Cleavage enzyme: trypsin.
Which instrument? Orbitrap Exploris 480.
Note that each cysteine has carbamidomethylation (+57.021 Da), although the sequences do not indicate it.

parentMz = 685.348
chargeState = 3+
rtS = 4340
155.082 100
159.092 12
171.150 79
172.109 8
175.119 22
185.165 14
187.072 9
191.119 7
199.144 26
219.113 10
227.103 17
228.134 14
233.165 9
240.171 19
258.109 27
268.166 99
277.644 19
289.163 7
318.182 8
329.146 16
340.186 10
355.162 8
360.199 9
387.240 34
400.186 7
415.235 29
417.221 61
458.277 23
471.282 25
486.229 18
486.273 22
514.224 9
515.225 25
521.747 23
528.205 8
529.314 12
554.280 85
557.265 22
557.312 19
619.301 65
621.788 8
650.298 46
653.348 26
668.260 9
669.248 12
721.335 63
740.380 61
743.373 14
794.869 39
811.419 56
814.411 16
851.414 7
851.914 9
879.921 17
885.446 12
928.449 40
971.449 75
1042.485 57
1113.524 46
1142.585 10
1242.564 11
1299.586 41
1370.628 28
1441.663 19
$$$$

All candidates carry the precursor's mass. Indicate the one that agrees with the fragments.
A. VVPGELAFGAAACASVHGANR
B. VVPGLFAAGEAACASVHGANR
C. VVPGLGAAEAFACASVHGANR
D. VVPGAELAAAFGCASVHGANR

The answer is B. How many b and y ions match? 19 for A, 27 for B, 18 for C and 15 for D.

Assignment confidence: high, 99%
Annotated peaks: internal-PG at 155.082, internal-PGL at 268.166, y5 at 554.280, a2 at 171.150, y9 at 971.449, y19+++ at 619.301, y15++ at 721.335, y7 at 740.380, y4 at 417.221, y10 at 1042.485, y8 at 811.419, y13++ at 650.298, y11 at 1113.524, y13 at 1299.586, y19++ at 928.449, y16++ at 794.869, internal-PGLF at 415.235, y14 at 1370.628, internal-AGE at 258.109, y6 at 653.348, b2 at 199.144, y10++ at 521.747, y11++ at 557.265, y1 at 175.119, internal-PGLFA at 486.273, y5++ at 277.644, internal-PGLFAA at 557.312, y15 at 1441.663, y9++ at 486.229, y18++ at 879.921, internal-AAGE at 329.146, y12 at 1242.564, internal-FA at 219.113, y17++ isotope at 851.914, y3 at 360.199, internal-GE at 187.072, internal-GLF at 318.182, y12++ at 621.788, internal-FA-CO at 191.119, y17++ at 851.414, y2 at 289.163